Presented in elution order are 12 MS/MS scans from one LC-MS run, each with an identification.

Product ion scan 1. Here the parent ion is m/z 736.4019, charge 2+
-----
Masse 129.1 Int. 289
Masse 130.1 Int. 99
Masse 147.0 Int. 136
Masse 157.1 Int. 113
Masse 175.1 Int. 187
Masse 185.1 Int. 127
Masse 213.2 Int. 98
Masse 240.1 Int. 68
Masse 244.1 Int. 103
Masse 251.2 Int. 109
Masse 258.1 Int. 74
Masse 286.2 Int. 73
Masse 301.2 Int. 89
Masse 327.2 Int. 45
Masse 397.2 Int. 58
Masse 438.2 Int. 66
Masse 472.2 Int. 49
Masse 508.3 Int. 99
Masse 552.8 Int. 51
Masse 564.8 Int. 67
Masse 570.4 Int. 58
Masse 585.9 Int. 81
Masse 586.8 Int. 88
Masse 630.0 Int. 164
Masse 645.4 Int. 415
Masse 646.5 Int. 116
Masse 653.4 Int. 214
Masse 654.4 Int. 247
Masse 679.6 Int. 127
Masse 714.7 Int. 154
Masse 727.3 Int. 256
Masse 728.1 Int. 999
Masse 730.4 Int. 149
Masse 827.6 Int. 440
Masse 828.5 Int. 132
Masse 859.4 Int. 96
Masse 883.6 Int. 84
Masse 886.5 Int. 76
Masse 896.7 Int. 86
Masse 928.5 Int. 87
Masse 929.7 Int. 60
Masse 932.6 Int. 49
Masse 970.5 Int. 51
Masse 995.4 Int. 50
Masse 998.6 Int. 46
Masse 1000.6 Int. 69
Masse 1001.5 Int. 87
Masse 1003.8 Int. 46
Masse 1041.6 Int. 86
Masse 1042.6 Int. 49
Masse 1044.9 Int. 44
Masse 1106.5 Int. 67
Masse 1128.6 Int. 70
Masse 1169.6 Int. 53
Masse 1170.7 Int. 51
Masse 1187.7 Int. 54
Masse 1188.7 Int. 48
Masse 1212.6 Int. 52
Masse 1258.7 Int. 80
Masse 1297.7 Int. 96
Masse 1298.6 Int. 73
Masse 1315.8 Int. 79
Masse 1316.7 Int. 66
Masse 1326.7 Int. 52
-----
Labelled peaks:
129.1 → a1
157.1 → y1-H2O
175.1 → y1
286.2 → y2-NH3
472.2 → a4
645.4 → y5
646.5 → y5 M+1
727.3 → prec-H2O^2+
827.6 → b7
828.5 → b7 M+1
859.4 → y7
928.5 → b8
929.7 → b8 M+1
1041.6 → b9
1042.6 → b9 M+1
1187.7 → y10
1188.7 → y10 M+1
1297.7 → b11
1315.8 → y11
1316.7 → y11 M+1
Sequences that fit:
1. RQSQLVDTLQQR: 99%

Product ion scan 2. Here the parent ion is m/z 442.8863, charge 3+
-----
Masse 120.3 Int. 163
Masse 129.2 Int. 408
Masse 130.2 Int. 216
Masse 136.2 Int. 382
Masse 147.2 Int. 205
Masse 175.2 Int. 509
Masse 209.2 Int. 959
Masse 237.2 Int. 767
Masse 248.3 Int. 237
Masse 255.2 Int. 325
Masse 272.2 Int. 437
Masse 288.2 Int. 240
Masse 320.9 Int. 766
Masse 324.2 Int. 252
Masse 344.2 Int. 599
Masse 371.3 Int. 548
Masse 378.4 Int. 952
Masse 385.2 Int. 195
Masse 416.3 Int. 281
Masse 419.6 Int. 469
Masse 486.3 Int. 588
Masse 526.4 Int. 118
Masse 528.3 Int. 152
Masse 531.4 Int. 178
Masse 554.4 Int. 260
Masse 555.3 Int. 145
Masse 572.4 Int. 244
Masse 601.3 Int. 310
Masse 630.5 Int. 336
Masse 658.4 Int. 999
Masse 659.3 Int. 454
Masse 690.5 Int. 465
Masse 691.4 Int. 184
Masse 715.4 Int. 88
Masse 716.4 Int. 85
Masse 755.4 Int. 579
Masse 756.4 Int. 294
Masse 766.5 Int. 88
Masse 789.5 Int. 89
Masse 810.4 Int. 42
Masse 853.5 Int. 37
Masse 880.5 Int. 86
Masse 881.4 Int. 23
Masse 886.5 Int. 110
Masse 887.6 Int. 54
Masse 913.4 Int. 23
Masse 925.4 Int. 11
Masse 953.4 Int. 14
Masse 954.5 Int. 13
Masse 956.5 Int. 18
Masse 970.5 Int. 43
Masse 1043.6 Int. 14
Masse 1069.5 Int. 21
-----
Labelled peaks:
120.3 → imm. F
175.2 → y1
209.2 → a2
237.2 → b2
255.2 → y2-NH3
272.2 → y2
324.2 → b3
371.3 → y3
378.4 → y7^2+
486.3 → y4
528.3 → b10^2+
554.4 → b5-H2O
572.4 → b5
601.3 → y5
658.4 → y6
659.3 → y6 M+1
755.4 → y7
756.4 → y7 M+1
956.5 → b9
Sequences that fit:
1. HVSFTPGDDVPR: 99%

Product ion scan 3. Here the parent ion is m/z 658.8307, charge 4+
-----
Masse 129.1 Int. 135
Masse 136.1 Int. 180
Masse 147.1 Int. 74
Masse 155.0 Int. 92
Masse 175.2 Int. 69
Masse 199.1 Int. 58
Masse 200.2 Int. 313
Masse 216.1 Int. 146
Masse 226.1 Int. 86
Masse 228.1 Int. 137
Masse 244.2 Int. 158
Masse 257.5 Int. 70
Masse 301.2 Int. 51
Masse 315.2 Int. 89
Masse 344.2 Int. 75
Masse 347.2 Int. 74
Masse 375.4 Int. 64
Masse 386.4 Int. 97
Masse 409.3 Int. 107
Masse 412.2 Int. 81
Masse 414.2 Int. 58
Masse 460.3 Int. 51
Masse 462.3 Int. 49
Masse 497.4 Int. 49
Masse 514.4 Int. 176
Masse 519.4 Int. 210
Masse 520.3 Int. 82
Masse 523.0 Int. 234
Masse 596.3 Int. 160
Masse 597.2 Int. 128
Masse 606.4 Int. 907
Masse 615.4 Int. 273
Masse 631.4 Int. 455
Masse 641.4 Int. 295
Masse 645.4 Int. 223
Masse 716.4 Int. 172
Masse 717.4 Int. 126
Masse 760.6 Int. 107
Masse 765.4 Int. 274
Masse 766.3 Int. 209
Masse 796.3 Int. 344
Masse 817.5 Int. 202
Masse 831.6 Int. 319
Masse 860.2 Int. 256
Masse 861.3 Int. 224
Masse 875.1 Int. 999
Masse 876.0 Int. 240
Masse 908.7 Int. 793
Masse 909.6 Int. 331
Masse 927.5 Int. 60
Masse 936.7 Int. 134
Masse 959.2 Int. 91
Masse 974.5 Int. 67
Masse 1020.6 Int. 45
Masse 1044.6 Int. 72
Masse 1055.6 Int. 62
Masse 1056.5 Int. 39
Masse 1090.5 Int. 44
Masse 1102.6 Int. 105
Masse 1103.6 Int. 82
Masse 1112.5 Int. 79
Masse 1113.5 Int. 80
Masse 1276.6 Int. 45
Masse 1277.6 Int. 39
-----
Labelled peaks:
129.1 → y1-H2O
147.1 → y1
200.2 → b2
347.2 → y3
386.4 → b4
409.3 → b8^2+
460.3 → y4
497.4 → b5-NH3
514.4 → b5
645.4 → b6
716.4 → b7
796.3 → y13^2+
817.5 → b8
831.6 → y14^2+
860.2 → y15^2+
908.7 → y16^2+
959.2 → y17^2+
1020.6 → y9
1276.6 → y11
1277.6 → y11 M+1
Sequences that fit:
1. KASVQMATPGAWKQQESSEQLAEK: 99%

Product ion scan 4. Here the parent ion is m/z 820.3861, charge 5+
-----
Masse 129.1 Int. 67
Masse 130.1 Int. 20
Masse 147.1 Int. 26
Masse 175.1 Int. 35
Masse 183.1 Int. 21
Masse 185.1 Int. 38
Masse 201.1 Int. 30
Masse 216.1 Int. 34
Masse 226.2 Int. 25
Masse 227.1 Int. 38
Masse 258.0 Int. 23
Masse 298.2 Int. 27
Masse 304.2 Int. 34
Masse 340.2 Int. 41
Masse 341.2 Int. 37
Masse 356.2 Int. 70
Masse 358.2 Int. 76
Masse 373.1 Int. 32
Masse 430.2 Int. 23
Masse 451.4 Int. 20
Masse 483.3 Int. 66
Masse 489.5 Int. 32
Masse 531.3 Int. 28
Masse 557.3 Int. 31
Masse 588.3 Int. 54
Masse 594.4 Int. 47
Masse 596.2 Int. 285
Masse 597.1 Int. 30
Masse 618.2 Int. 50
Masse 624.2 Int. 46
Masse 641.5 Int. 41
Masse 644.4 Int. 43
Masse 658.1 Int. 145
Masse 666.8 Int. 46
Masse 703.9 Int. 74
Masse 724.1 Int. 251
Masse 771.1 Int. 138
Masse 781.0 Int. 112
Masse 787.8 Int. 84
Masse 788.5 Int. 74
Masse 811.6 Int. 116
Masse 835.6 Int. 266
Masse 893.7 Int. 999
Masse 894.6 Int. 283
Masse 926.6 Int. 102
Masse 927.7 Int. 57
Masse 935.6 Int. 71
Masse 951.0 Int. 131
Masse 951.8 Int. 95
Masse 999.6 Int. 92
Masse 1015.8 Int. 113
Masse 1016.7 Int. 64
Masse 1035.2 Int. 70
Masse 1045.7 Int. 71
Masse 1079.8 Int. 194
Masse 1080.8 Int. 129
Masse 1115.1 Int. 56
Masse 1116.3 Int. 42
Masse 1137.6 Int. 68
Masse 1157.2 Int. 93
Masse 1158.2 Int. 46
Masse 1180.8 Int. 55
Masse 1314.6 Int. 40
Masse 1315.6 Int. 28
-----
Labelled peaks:
175.1 → y1
358.2 → b7^2+
430.2 → b4
489.5 → y9^2+
594.4 → y6
644.4 → b6
658.1 → b13^2+
724.1 → y13^2+
771.1 → b15^2+
781.0 → y14^2+
835.6 → b16^2+
893.7 → y17^2+
926.6 → b18-H2O^2+
935.6 → b18^2+
951.0 → y18^2+
999.6 → b20^2+
1015.8 → y19^2+
1035.2 → b21^2+
1079.8 → y21^2+
1115.1 → y22^2+
1157.2 → b23^2+
1314.6 → b13
1315.6 → b13 M+1
Sequences that fit:
1. ADKDVDAGRGEEAPEELSAGAEDPGANPQEDVQRPPAPGR: 90%

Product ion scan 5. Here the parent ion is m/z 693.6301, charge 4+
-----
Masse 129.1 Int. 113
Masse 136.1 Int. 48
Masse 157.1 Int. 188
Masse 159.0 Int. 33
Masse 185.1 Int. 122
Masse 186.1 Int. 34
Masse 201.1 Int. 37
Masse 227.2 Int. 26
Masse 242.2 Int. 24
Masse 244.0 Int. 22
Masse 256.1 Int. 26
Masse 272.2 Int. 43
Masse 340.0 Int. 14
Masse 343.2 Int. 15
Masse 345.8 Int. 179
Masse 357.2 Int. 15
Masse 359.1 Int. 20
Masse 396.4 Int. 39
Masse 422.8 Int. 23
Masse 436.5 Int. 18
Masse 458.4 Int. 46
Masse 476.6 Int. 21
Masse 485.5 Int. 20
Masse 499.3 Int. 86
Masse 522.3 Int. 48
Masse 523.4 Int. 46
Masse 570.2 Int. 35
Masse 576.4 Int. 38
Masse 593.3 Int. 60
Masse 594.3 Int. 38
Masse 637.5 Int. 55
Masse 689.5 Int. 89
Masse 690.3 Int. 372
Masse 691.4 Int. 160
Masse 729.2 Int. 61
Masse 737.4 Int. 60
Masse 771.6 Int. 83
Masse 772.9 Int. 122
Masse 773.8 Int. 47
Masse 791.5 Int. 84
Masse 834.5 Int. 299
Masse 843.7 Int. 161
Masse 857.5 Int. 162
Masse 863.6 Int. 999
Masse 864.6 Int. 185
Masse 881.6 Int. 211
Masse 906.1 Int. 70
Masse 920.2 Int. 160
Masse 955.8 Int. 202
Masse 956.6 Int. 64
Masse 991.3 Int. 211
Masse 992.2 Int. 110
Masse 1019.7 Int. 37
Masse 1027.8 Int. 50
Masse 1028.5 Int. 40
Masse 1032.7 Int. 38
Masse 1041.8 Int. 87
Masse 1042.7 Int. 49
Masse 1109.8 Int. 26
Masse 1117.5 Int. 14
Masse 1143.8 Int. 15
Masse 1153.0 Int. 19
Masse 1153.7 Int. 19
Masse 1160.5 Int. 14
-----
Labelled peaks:
157.1 → a2 or y1-H2O
185.1 → b2
244.0 → a3
272.2 → b3
345.8 → y6^2+
396.4 → y7^2+
522.3 → y4
593.3 → y5
689.5 → prec-H2O^4+
690.3 → y6
691.4 → y6 M+1
791.5 → y7
834.5 → y17^2+ or y25^3+
863.6 → b18^2+
920.2 → b19^2+
955.8 → b20^2+ or y19^2+
991.3 → b21^2+
1032.7 → b22-H2O^2+
1041.8 → b22^2+
Sequences that fit:
1. ALSPAAPRPSRGPSPGPELAATPASIFR: 90%

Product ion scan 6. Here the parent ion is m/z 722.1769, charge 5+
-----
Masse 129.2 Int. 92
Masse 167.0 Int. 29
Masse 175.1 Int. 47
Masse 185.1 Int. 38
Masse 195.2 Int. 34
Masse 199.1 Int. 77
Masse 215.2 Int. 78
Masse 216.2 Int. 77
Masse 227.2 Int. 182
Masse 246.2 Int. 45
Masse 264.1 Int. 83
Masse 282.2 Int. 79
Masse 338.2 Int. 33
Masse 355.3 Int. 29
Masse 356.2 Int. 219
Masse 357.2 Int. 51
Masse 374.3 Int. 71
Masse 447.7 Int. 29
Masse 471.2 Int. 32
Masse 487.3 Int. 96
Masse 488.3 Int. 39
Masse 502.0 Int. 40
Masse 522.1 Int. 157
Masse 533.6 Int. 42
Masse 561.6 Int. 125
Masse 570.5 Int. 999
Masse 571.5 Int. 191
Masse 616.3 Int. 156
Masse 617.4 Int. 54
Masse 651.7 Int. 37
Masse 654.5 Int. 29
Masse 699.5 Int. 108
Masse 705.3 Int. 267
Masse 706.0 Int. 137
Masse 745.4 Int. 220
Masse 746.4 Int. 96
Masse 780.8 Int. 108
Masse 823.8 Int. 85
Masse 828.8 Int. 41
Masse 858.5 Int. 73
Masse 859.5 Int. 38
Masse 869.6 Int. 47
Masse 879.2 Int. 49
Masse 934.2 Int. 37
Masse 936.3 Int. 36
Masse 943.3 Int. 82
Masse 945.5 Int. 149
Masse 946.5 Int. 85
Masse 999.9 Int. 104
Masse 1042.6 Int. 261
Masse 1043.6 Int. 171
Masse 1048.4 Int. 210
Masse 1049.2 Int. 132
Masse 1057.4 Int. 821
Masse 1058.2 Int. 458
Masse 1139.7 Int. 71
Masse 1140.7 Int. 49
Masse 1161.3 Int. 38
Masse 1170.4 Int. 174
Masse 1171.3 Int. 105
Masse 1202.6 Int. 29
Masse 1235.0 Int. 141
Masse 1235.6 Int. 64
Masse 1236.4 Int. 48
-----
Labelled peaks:
175.1 → y1
215.2 → a2
246.2 → y2
356.2 → y3-H2O
374.3 → y3
487.3 → y4
488.3 → y4 M+1
522.1 → y9^2+
570.5 → y10^2+
616.3 → y5
617.4 → y5 M+1
699.5 → y12^2+
705.3 → b18^3+
745.4 → y6
746.4 → y6 M+1
780.8 → b20^3+
823.8 → b21^3+
858.5 → y7
859.5 → y7 M+1
869.6 → b15-H2O^2+
934.2 → b16-H2O^2+
943.3 → b16^2+
945.5 → y8
946.5 → y8 M+1
999.9 → b17^2+
1042.6 → y9
1043.6 → y9 M+1
1057.4 → b18^2+ or y18^2+
1139.7 → y10
1140.7 → y10 M+1
1161.3 → b20-H2O^2+
1170.4 → b20^2+
1235.0 → b21^2+
Sequences that fit:
1. ELSKPEKVSIPERYVELDPEEPPSLEELQAR: 98%

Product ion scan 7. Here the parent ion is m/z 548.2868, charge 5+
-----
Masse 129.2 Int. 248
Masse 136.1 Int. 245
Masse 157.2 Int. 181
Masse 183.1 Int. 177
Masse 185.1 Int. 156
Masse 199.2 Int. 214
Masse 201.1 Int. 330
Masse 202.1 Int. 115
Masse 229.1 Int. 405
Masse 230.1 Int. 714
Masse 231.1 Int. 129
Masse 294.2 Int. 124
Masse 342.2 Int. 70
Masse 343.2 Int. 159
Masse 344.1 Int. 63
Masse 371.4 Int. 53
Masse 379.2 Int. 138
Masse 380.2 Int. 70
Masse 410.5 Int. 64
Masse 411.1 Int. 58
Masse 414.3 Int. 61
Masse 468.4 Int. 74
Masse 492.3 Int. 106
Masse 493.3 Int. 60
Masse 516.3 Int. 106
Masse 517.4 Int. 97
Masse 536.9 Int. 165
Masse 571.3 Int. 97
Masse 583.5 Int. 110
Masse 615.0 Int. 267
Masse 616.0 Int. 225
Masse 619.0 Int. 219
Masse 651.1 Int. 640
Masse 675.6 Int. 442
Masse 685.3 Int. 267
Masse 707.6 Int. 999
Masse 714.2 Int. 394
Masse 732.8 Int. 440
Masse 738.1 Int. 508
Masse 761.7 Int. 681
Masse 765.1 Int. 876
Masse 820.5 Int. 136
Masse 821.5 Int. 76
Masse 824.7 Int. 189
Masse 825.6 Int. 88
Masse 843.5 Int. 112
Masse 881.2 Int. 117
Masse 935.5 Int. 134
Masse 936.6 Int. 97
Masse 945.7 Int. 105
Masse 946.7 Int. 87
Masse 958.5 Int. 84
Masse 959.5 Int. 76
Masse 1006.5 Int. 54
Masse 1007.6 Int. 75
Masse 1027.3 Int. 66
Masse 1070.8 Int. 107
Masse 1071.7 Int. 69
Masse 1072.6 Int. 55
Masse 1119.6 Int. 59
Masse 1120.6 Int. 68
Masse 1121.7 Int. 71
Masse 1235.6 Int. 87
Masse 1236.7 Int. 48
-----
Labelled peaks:
136.1 → imm. Y
157.2 → y1-H2O
230.1 → b2
343.2 → b3
379.2 → y3
468.4 → y8^2+
492.3 → y4
536.9 → y9^2+
685.3 → b7
714.2 → y17^3+
738.1 → y18^3+
761.7 → y19^3+
820.5 → y7
821.5 → y7 M+1
824.7 → y13^2+ or b14-H2O^2+
881.2 → y14^2+
935.5 → y8
936.6 → y8 M+1
945.7 → y15^2+
1027.3 → y16^2+
1070.8 → y17^2+
1235.6 → y10
1236.7 → y10 M+1
Sequences that fit:
1. TQILAASYELHKFYHDAKEIFGR: 99%

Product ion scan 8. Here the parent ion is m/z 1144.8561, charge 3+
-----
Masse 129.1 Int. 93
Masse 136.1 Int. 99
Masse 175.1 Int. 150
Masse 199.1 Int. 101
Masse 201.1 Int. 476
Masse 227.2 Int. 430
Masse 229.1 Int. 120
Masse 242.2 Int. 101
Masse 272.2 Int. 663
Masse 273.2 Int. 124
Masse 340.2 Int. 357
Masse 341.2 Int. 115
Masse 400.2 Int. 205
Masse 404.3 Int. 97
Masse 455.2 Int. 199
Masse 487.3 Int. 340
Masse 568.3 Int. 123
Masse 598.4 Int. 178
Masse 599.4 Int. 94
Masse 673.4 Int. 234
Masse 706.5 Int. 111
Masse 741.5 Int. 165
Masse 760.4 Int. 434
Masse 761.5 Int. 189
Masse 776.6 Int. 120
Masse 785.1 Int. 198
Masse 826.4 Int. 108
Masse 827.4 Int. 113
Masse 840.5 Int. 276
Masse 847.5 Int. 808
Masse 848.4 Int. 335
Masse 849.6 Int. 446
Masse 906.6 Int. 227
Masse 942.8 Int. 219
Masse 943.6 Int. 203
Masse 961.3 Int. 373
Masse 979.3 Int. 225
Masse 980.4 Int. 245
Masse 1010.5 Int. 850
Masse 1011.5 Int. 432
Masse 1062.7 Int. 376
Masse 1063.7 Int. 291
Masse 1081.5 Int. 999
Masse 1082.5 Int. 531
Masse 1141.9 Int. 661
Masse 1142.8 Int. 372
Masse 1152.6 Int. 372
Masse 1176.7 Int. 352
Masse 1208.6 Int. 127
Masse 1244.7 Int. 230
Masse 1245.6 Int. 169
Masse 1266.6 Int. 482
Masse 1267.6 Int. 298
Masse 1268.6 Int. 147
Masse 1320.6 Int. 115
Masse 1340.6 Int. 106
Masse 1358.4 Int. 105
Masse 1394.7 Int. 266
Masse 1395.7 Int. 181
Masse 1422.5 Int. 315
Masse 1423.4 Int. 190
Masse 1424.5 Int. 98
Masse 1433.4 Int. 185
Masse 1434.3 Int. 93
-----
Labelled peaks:
136.1 → imm. Y
175.1 → y1
201.1 → a2
229.1 → b2
272.2 → y2
400.2 → y3
455.2 → b4
487.3 → y4
568.3 → b5
673.4 → y5
760.4 → y6
761.5 → y6 M+1
847.5 → y7
848.4 → y7 M+1
1010.5 → y8
1011.5 → y8 M+1
1081.5 → y9
1082.5 → y9 M+1
1152.6 → y10
1176.7 → b21^2+
1208.6 → b10
1266.6 → y11
1267.6 → y11 M+1
1394.7 → y12 or b12
1433.4 → y25^2+
Sequences that fit:
1. DIPELPEREEGEGEESELQNAAYSSWSQPR: 99%

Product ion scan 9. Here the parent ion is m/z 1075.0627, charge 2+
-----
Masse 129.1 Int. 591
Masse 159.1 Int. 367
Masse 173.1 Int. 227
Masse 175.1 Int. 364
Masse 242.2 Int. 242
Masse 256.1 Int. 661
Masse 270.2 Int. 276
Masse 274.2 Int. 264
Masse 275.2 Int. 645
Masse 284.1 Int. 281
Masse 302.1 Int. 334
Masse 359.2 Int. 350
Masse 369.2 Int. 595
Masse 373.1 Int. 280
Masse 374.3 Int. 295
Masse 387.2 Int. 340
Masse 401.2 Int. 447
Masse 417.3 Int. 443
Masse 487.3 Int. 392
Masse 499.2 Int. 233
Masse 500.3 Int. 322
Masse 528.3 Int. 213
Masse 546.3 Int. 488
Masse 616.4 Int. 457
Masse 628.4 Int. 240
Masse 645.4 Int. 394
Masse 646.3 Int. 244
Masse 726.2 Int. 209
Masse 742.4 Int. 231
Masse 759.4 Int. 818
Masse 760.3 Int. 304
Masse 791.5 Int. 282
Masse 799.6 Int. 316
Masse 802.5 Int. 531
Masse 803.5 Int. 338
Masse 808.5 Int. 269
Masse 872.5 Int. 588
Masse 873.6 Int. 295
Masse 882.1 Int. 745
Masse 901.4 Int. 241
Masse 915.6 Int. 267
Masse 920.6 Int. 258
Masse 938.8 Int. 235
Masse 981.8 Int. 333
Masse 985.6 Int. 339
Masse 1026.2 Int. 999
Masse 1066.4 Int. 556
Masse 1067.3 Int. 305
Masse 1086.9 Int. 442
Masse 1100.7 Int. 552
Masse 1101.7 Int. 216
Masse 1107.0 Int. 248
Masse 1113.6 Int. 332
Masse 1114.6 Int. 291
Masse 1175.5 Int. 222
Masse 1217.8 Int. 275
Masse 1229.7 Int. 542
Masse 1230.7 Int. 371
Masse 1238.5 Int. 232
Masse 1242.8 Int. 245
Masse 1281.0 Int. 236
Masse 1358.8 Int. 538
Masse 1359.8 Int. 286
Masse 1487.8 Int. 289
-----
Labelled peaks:
129.1 → y1-H2O
256.1 → b3-H2O
274.2 → b3
275.2 → y2
369.2 → b4-H2O
374.3 → y3
387.2 → b4
487.3 → y4
616.4 → y5
645.4 → b6-NH3
791.5 → b7
802.5 → y6
803.5 → y6 M+1
808.5 → y13^2+
882.1 → y14^2+
915.6 → y7
920.6 → b8
938.8 → y15^2+
1066.4 → prec-H2O^2+
1100.7 → y9
1101.7 → y9 M+1
1229.7 → y10
1230.7 → y10 M+1
1358.8 → y11
1359.8 → y11 M+1
1487.8 → y12
Sequences that fit:
1. VSSIFQEEEGQIWELVKK: 99%

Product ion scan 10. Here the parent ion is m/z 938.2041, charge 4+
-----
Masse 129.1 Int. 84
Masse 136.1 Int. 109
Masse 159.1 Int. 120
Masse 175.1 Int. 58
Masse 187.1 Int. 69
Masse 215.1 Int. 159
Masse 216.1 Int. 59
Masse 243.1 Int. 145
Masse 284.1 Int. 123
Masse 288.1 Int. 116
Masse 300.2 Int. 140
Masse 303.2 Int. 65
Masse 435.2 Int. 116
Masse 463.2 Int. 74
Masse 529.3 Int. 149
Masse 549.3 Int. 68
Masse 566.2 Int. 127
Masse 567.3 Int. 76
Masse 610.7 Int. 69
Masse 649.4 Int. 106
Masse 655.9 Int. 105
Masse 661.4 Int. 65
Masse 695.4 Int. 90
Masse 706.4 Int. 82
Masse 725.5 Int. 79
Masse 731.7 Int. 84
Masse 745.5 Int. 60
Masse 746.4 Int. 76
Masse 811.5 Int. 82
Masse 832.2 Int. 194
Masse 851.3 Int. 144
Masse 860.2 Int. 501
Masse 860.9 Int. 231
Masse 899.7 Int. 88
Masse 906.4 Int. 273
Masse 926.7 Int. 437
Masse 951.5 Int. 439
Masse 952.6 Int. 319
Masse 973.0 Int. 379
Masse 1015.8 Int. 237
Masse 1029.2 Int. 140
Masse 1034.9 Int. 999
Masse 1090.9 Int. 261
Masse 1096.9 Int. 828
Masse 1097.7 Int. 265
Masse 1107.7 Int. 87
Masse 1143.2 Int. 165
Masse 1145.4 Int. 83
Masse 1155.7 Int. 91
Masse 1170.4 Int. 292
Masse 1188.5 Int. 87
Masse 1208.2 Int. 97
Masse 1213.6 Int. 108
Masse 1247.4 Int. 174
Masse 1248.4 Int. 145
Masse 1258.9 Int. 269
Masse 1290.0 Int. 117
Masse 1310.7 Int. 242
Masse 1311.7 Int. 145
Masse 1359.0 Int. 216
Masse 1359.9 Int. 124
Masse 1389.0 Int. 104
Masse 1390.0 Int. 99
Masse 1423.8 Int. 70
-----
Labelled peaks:
129.1 → y1-H2O
136.1 → imm. Y
159.1 → imm. W
215.1 → a2
243.1 → b2
300.2 → b3
303.2 → y2
435.2 → a4
463.2 → b4
649.4 → b5
706.4 → b6
906.4 → b8
973.0 → y25^3+
1015.8 → y26^3+
1034.9 → y27^3+
1096.9 → y28^3+
1107.7 → y18^2+
1143.2 → y19^2+
1208.2 → b21^2+
1258.9 → y21^2+ or b22^2+
1359.0 → y23^2+
Sequences that fit:
1. LEGYWGEAQSLCQAVDEHLRETQAQYQALERK: 90%

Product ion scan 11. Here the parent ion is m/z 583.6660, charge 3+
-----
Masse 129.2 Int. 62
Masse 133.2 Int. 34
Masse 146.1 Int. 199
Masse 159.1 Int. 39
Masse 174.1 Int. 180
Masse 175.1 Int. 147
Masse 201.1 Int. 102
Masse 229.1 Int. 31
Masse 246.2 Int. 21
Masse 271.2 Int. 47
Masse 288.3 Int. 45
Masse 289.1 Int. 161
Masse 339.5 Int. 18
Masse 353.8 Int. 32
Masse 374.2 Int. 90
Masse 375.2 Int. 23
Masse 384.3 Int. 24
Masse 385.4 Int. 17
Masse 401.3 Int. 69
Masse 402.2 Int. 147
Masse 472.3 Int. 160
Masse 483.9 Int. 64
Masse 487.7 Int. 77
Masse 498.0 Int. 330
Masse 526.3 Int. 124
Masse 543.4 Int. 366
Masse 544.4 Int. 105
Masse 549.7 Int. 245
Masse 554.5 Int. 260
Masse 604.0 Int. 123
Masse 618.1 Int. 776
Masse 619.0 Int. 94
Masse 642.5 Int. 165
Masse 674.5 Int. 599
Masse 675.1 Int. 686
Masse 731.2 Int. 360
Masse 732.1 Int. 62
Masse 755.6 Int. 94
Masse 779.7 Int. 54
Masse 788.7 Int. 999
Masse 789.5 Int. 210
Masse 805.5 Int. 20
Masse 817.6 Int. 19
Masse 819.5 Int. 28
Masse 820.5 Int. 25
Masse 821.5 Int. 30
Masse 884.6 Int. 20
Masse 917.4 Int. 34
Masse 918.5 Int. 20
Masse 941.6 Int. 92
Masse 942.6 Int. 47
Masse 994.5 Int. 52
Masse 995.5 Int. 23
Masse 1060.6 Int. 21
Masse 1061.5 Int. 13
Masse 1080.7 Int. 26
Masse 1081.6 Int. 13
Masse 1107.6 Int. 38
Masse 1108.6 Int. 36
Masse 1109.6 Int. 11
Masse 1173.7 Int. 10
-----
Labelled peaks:
146.1 → a1
174.1 → b1
175.1 → y1
201.1 → y3^2+
288.3 → y2
289.1 → b2
374.2 → a3
401.3 → y3
402.2 → b3
472.3 → y4
498.0 → b8^2+
526.3 → y5-NH3 or y14^3+
543.4 → y5
544.4 → y5 M+1
549.7 → y10^2+
554.5 → b9^2+
604.0 → b10^2+
618.1 → y11^2+
642.5 → y6
674.5 → y12^2+
675.1 → b12^2+
731.2 → y13^2+
755.6 → y7
788.7 → y14^2+
884.6 → y8
941.6 → y9
942.6 → y9 M+1
994.5 → b8
995.5 → b8 M+1
1080.7 → y10-NH3
1081.6 → y10-NH3 M+1
1107.6 → b9
Sequences that fit:
1. [Acetyl]-MDILHRGELVAAILR: 99%

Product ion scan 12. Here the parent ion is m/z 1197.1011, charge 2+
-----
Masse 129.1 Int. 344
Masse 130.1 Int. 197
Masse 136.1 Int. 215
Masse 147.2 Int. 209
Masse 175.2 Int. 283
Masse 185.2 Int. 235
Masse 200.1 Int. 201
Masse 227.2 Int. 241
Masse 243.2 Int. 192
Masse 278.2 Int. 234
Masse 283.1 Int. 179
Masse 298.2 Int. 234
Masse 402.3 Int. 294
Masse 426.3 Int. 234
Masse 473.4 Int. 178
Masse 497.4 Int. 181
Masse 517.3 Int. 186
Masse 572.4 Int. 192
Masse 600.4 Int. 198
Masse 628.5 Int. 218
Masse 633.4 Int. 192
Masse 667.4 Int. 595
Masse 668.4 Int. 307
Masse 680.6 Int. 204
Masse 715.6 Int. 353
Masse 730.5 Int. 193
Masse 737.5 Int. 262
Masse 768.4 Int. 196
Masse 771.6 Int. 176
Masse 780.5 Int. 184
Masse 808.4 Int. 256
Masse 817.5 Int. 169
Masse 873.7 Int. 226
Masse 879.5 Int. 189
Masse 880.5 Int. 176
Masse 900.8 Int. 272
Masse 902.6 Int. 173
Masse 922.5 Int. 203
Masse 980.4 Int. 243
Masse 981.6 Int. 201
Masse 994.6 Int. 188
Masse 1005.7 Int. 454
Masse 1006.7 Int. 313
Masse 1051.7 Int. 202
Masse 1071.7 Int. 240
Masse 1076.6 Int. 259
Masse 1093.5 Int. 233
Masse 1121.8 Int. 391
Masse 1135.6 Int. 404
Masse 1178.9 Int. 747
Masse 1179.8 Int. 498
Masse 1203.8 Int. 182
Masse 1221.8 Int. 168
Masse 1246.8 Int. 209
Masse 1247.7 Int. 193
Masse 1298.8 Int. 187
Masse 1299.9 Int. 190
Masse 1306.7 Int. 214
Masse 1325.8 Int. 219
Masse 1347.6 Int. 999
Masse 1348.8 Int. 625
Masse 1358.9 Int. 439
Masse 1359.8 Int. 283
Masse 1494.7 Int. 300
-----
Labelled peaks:
175.2 → y1
227.2 → b2
298.2 → b3
402.3 → y3
426.3 → b4
497.4 → b5
517.3 → y4
572.4 → a6
600.4 → b6
730.5 → y6
768.4 → b8-H2O
1135.6 → y10
1347.6 → y12
1348.8 → y12 M+1
1494.7 → y13
Sequences that fit:
1. LIAQACVSIFPDSGNFNVDNIR: 99%

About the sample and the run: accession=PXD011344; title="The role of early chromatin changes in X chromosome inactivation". Sample source (organism): Mus musculus. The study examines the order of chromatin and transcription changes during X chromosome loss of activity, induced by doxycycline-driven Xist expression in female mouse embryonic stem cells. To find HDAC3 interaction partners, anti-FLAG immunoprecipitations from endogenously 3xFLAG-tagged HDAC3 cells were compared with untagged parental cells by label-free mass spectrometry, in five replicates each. Cleavage enzyme: trypsin. Spectra were acquired by HCD fragmentation; the instrument was Orbitrap Fusion. Fragment m/z values are accurate only to about 0.5.